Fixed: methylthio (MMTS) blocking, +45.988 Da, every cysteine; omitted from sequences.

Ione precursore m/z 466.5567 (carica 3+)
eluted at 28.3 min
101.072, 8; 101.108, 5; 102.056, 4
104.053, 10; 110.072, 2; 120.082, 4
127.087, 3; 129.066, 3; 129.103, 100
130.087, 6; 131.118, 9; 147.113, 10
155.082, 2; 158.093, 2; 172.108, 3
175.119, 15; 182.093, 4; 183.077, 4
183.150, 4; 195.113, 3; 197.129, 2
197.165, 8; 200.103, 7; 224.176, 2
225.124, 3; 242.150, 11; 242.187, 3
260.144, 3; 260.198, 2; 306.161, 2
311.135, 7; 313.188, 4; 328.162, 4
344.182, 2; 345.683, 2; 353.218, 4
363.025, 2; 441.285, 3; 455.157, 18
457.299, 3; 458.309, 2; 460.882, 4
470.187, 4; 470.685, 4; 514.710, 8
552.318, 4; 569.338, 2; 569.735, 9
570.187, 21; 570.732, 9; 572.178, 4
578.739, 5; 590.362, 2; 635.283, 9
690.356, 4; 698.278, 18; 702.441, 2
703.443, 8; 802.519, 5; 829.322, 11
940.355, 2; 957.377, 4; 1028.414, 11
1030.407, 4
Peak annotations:
| m/z | ion |
|---|---|
| 101.072 | Q immonium |
| 101.108 | a1 |
| 104.053 | M immonium |
| 158.093 | y1-NH3 |
| 172.108 | internal QA-CO |
| 175.119 | y1 |
| 200.103 | internal QA |
| 224.176 | b2-H2O |
| 242.150 | internal LQ |
| 242.187 | b2 |
| 260.144 | internal MK |
| 306.161 | y2 |
| 313.188 | internal LQA |
| 328.162 | internal QAQ |
| 353.218 | b3-NH3 |
| 441.285 | b4 |
| 455.157 | y3 |
| 460.882 | parent-NH3³⁺ |
| 470.187 | y7-H2O²⁺ |
| 470.685 | y7-NH3²⁺ |
| 514.710 | y8²⁺ |
| 552.318 | b5-NH3 |
| 569.338 | b5 |
| 569.735 | y9-H2O²⁺ |
| 570.187 | y4 |
| 578.739 | y9²⁺ |
| 635.283 | y10²⁺ |
| 698.278 | y5 |
| 829.322 | y6 |
| 940.355 | y7-NH3 |
| 957.377 | y7 |
| 1028.414 | y8 |
Leading candidate: KLQAQMKDCMR (99%)
Formula: C55H100N18O16S4
Calculated monoisotopic mass: 1396.6448 Da
Bonds covered: 10 of 10
Organism: Mus musculus
Neutral mass: 1396.648 Da
Order taken from the database: none

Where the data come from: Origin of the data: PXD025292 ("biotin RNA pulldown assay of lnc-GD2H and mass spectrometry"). Source organism: Mus musculus. The study asks which proteins bind the long non-coding RNA lnc-GD2H in mouse C2C12 myoblasts. Biotinylated lnc-GD2H RNA made by in vitro transcription was incubated with C2C12 protein extract and pulled down with streptavidin beads. A gel band differing from the antisense control was excised for MS identification. Recorded for this sample: strain: C2C12; material: myoblast cell protein extract; treatment: biotinylated lnc-GD2H RNA pulldown; extract: streptavidin RNA pulldown, excised gel band. The proteins had been digested by trypsin. Recorded on Q Exactive.